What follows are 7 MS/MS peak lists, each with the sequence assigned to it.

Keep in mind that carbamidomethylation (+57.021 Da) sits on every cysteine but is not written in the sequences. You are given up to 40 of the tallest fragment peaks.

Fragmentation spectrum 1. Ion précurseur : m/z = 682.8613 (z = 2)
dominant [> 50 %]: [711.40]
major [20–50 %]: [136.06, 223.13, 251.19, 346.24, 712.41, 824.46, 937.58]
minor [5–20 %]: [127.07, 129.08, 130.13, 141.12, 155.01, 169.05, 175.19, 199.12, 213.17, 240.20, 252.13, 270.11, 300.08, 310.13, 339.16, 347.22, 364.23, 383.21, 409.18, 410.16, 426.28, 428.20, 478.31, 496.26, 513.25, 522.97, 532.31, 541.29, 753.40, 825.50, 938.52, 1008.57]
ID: GPDSALLPSTPGPR (prob. 0.99)
Observed mass: 1363.708 Da
Interpreted peaks: 175.19 = y1, 426.28 = y4, 711.40 = y7, 824.46 = y8, 937.58 = y9, 1008.57 = y10, 155.01 = b2, 270.11 = b3, 428.20 = b5, 541.29 = b6, 409.18 = y4-17, 339.16 = b4-18, 127.07 = a2, 513.25 = a6, 712.41 = y7 isotope, 825.50 = y8 isotope, 938.52 = y9 isotope

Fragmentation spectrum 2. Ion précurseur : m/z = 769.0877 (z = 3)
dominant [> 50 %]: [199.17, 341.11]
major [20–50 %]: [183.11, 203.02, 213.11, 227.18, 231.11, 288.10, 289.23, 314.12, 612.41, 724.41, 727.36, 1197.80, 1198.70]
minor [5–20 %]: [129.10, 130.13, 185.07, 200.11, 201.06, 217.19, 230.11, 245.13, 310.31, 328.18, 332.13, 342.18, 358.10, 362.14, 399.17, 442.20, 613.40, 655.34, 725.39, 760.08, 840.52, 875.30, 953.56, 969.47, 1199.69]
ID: LITETPDQPIPFLIDHLQSK (prob. 0.90)
Observed mass: 2304.241 Da
Interpreted peaks: 362.14 = y3, 612.41 = y5, 727.36 = y6, 840.52 = y7, 953.56 = y8, 1197.80 = y10, 227.18 = b2, 328.18 = b3, 655.34 = b6, 129.10 = y1-18, 130.13 = y1-17, 217.19 = y2-17, 310.31 = b3-18, 724.41 = b13-18^2, 199.17 = a2, 1198.70 = y10 isotope

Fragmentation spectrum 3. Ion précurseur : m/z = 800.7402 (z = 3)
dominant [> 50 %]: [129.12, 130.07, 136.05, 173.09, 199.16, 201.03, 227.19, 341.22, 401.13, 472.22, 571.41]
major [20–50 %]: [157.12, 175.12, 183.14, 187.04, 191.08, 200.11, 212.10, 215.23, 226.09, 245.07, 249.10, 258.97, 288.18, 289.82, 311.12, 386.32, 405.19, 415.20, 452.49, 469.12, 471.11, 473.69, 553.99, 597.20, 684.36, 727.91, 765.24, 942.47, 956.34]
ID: SLLSNVNIEDDEEEELVAIIR (prob. 0.90)
Observed mass: 2399.199 Da
Interpreted peaks: 175.12 = y1, 288.18 = y2, 472.22 = y4, 571.41 = y5, 684.36 = y6, 942.47 = y8, 201.03 = b2, 173.09 = a2, 401.13 = b4 or y3

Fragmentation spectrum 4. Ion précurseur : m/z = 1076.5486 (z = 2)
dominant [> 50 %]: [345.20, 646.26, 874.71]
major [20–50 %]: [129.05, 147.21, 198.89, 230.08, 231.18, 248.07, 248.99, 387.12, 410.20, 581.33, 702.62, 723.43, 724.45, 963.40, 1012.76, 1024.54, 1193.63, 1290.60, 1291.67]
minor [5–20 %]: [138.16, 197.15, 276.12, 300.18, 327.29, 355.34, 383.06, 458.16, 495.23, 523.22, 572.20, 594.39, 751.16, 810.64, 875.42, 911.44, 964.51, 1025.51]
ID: EFQPPSQIAESTIHEIPTK (prob. 0.90)
Observed mass: 2151.083 Da
Interpreted peaks: 147.21 = y1, 248.07 = y2, 345.20 = y3, 458.16 = y4, 724.45 = y6, 874.71 = y16^2, 129.05 = y1-18, 230.08 = y2-18, 327.29 = y3-18, 387.12 = b3-18, 581.33 = b5-18

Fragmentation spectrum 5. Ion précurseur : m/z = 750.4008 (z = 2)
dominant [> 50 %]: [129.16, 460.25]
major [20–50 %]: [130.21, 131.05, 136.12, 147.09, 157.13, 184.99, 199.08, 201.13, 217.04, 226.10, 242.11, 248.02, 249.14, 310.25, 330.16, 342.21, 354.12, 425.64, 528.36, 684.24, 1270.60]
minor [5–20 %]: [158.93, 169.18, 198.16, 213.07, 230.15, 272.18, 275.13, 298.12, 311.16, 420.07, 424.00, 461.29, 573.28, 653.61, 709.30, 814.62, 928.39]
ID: DKAEELLQLPDTK (prob. 0.99)
Observed mass: 1498.787 Da
Interpreted peaks: 147.09 = y1, 248.02 = y2, 460.25 = y4, 814.62 = y7, 129.16 = y1-18, 230.15 = y2-18, 342.21 = y6-18^2, 226.10 = b2-18, 298.12 = b3-17, 573.28 = b5 or y5, 461.29 = y4 isotope

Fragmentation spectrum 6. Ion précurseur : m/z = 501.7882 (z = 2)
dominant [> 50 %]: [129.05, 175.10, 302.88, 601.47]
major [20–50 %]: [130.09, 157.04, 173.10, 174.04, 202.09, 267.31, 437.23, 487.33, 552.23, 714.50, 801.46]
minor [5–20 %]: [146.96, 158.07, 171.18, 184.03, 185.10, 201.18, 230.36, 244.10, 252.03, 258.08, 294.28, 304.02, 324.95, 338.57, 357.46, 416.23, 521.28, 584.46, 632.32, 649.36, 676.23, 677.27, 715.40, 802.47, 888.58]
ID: NSSLNALKR (prob. 0.99)
Observed mass: 1001.562 Da
Interpreted peaks: 175.10 = y1, 416.23 = y3, 487.33 = y4, 244.10 = y4^2, 601.47 = y5, 714.50 = y6, 801.46 = y7, 888.58 = y8, 202.09 = b2, 157.04 = y1-18, 184.03 = b2-18, 185.10 = b2-17, 715.40 = y6 isotope, 802.47 = y7 isotope

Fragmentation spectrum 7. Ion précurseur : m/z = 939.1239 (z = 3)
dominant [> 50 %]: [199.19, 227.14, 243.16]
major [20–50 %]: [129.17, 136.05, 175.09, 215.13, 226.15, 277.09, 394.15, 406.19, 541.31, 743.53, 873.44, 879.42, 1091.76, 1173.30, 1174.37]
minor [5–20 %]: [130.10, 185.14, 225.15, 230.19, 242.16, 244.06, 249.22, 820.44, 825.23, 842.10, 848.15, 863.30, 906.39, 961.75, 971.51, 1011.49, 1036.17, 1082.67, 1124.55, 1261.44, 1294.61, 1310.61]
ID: QNSTTTGVSVIMNTALDKEGQVFCSK (prob. 0.90)
Observed mass: 2814.350 Da
Interpreted peaks: 394.15 = y3, 541.31 = y4, 825.23 = y7, 1082.67 = y9, 1310.61 = y11, 243.16 = b2, 129.17 = y1-18, 225.15 = b2-18, 226.15 = b2-17, 215.13 = a2

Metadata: The sample was obtained from Rattus norvegicus. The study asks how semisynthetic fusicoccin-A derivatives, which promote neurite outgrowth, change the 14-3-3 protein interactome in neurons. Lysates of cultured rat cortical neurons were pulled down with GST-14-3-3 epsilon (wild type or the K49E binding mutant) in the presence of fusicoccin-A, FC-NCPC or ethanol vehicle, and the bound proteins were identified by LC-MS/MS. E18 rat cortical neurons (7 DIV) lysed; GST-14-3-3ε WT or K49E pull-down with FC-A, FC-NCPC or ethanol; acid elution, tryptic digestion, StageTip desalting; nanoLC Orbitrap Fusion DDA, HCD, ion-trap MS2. Protein digestion was performed with trypsin. Data acquired on Orbitrap Fusion. Expect fragment mass errors of up to 0.5 m/z.